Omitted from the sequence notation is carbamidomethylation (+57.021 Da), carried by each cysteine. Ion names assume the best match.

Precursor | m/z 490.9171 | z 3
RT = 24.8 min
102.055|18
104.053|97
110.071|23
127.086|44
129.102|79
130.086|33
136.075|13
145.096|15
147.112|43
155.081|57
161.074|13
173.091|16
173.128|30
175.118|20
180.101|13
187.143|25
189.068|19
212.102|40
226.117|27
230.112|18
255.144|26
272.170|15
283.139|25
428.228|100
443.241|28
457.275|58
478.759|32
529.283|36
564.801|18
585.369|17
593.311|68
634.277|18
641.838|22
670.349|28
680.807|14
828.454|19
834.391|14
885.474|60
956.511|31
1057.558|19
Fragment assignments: imm(E) = 102.06, imm(M) = 104.05, internal GP-CO = 127.09, y1-H2O = 129.10, y1-NH3 = 130.09, internal AT-CO = 145.10, y1 = 147.11, internal GP = 155.08, a2 = 161.07, internal AT = 173.09, b2 = 189.07, internal PN = 212.10, internal PGA = 226.12, internal GAT = 230.11, internal GPGA = 283.14, y14(3+) = 428.23, y9(2+) = 443.24, y4 = 457.28, y10(2+) = 478.76, y11(2+) = 529.28, y12(2+) = 564.80, y5 = 585.37, y13(2+) = 593.31, y14(2+) = 641.84, y15(2+) = 670.35, y8 = 828.45, y9 = 885.47, y10 = 956.51, y11 = 1057.56
First choice: MGPGATAGGGEKPNVK
Confidence in the match: high
Monoisotopic mass: 1469.7297 Da | Precursor error: -0.1 ppm | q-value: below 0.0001 | Protein: RAB1A, member RAS oncogene family b (LOC115596778, A0A671UK56) | Location: 194-209 | Order not shown by the fragments: G9-E11, P13-V15

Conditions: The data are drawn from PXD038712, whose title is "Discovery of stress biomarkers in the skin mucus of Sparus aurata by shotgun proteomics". The sample comes from Sparus aurata. Skin mucus diluted, solubilised with DTT/EDTA buffer, cleaned up with a 2D clean-up kit, SP3 preparation, trypsin/LysC digestion; nanoLC C18 (50 cm) on Q Exactive, positive DDA top-10 HCD. The protease here was trypsin. Recorded on Q Exactive.